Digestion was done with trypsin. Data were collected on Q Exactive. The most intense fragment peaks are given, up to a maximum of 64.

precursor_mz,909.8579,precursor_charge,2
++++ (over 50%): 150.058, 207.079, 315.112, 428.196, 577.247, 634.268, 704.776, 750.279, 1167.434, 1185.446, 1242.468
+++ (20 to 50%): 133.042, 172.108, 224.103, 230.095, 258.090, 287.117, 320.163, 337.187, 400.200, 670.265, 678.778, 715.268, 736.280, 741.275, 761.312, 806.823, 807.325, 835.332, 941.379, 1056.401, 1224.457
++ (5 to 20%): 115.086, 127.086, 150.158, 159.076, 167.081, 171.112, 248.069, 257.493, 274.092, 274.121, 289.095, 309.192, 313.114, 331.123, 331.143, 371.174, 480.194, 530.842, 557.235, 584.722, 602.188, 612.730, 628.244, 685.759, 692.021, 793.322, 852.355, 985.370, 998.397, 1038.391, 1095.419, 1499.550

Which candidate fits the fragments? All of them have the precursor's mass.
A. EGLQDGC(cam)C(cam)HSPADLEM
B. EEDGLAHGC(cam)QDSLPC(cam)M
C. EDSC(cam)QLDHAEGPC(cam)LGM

C, sequence EDSC(cam)QLDHAEGPC(cam)LGM.

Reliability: high
Ion assignments: 133.042 Imm-C(cam) | 150.058 y1 | 171.112 internal LG | 207.079 y2 | 230.095 internal PC(cam)-CO | 248.069 internal SC(cam) | 258.090 internal PC(cam) | 274.121 internal C(cam)L | 289.095 internal C(cam)Q | 315.112 internal GPC(cam) | 320.163 y3 | 331.143 internal C(cam)LG | 371.174 internal PC(cam)L | 428.196 internal GPC(cam)L | 480.194 y4 | 577.247 y5 | 602.188 b5-H2O | 612.730 b11-H2O++ | 634.268 y6 | 670.265 b12++ | 715.268 b6-H2O | 741.275 b13-H2O++ | 750.279 b13++ | 806.823 b14++ | 807.325 b14++ iso1 | 835.332 b15++ | 985.370 b8 | 1038.391 b9-H2O | 1056.401 b9 | 1167.434 b10-H2O | 1185.446 b10 | 1224.457 b11-H2O | 1242.468 b11 | 1499.550 b13